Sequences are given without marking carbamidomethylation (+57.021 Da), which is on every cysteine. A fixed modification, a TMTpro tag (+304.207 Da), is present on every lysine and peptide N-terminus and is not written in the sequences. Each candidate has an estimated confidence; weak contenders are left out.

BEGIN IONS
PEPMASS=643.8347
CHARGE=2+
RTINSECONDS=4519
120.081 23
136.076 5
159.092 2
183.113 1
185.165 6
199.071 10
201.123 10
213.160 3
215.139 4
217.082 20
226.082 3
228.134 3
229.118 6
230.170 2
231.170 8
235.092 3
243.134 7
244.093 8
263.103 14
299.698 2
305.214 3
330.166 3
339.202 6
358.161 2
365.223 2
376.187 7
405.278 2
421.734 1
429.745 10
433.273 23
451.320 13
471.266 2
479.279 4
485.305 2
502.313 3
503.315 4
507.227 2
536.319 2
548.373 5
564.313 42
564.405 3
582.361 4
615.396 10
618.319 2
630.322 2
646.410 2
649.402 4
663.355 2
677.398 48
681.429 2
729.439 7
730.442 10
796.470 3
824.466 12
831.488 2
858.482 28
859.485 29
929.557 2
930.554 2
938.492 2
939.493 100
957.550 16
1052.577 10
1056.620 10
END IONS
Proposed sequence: QMLFDLES
Chance of being right: 0.98
Molecular formula: C51[13C]7H92N10[15N]2O18S | Theoretical neutral mass: 1285.6549 Da | Error: -0.0 ppm | Share of listed intensity explained: 60% | Cleavages seen: 6 of 7 | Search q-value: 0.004 | Species: Mus musculus | Specificity: one end was not made by the enzyme
Matched peaks:
mz,ion
120.081,immonium F
201.123,int(DL-CO)
215.139,int(LE-CO)
217.082,y2-H2O
229.118,int(DL)
235.092,y2
243.134,int(LE)
263.103,int(FD)
305.214,whole tag
330.166,y3-H2O
358.161,int(DLE)
376.187,int(LFD)
405.278,a1
433.273,b1
507.227,int(MLFD)
536.319,a2
564.313,b2
649.402,a3
677.398,b3
796.470,a4
824.466,b4
939.493,b5
1052.577,b6

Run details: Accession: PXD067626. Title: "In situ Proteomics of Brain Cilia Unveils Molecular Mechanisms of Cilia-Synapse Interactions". The sample derives from Mus musculus. Recorded for this sample: extract: streptavidin-enriched biotinylated proteins; fraction: fraction 5. Cleaved with trypsin. For these spectra the fragmentation method was HCD.